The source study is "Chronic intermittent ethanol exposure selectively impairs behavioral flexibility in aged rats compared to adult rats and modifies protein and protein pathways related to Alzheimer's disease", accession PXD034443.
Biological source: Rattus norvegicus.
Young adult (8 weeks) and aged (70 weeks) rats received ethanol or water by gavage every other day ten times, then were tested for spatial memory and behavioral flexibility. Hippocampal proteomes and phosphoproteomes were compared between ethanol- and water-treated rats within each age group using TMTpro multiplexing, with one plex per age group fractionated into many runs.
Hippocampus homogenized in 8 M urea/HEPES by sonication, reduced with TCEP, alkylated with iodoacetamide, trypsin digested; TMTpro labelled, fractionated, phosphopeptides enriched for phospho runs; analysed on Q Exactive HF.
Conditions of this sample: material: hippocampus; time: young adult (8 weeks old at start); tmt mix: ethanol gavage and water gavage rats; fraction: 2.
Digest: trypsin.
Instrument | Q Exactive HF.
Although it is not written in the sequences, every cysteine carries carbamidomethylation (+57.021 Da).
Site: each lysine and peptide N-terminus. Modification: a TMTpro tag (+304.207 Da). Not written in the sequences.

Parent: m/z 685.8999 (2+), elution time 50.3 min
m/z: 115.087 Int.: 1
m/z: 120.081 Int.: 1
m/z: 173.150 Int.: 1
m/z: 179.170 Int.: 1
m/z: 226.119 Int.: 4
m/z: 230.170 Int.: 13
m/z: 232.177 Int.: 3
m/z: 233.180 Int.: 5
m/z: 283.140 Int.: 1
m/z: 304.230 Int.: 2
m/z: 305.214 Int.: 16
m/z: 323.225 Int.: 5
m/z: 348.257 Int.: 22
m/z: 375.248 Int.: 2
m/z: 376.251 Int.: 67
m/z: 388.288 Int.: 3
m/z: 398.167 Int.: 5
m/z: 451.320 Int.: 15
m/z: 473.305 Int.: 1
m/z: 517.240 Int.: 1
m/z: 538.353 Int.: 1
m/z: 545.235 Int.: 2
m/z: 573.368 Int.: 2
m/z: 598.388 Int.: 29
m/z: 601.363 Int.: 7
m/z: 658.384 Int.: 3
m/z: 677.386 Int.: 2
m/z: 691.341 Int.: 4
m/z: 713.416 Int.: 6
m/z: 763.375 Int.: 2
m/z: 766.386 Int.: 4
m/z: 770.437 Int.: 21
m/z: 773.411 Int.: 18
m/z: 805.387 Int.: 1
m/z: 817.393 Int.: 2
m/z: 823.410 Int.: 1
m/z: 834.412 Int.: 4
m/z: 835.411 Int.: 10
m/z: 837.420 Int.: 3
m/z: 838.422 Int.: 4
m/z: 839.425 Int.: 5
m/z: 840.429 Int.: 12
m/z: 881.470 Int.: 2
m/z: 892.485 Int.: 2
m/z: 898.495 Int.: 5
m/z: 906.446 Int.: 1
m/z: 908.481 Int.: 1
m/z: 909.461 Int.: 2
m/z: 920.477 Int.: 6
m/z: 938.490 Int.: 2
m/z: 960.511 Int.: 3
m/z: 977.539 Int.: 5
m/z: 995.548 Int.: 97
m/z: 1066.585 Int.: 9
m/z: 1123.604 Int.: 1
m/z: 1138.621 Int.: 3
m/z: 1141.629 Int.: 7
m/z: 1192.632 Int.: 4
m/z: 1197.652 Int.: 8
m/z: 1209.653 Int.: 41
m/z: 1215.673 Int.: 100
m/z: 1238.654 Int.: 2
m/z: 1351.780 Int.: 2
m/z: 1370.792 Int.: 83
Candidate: APQGDFK [0.99]
Chemical formula: C50[13C]14H101N11[15N]4O17
Calculated mass: 1369.7851 Da
Explained intensity: 60%
Bonds covered: 6 of 6
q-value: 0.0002
From protein: MICOS complex subunit Mic25 (Chchd6, D4A7N1)
Protein positions: 90-96
Organism: Rattus norvegicus
Order not shown by the fragments: none
What each peak is:
120.081	imm. F
226.119	PQ internal
283.140	PQG internal
305.214	whole tag
348.257	a1
376.251	b1
398.167	PQGD internal
451.320	y1
473.305	b2
545.235	PQGDF internal
573.368	a3
598.388	y2
601.363	b3
658.384	b4
677.386	p-17^2
713.416	y3
770.437	y4
773.411	b5
881.470	y5-17
892.485	a6
898.495	y5
920.477	b6
977.539	y6-18
995.548	y6
1370.792	p